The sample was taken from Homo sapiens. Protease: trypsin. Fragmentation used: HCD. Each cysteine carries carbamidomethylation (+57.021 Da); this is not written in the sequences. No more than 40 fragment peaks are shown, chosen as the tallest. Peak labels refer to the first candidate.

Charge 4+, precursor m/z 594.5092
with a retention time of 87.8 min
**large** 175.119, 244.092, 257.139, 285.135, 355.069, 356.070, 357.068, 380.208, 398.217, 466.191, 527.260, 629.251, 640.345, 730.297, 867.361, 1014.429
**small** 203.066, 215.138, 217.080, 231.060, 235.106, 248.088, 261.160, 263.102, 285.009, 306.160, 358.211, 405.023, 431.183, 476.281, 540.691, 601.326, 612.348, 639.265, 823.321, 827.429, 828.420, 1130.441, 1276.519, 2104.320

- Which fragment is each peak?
  175.12 (y1 +R), 306.16 (y2 +M), 466.19 (y3 +C), 629.25 (y4 +Y), 730.30 (y5 +T), 867.36 (y6 +H), 1014.43 (y7 +F), 1276.52 (y9 +FD), 285.14 (b2 +HF), 398.22 (b3 +I), 527.26 (b4 +E), 640.35 (b5 +I), 380.21 (b3-H2O), 257.14 (a2), 612.35 (a5), 203.07 (int(DD-CO)), 215.14 (int(IT)), 217.08 (int(TD)), 231.06 (int(DD)), 235.11 (int(FD-CO)), 244.09 (int(DQ)), 261.16 (int(FI)), 263.10 (int(FD))

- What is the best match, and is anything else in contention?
  HFIEITDDQFDFHTYCMR (99%)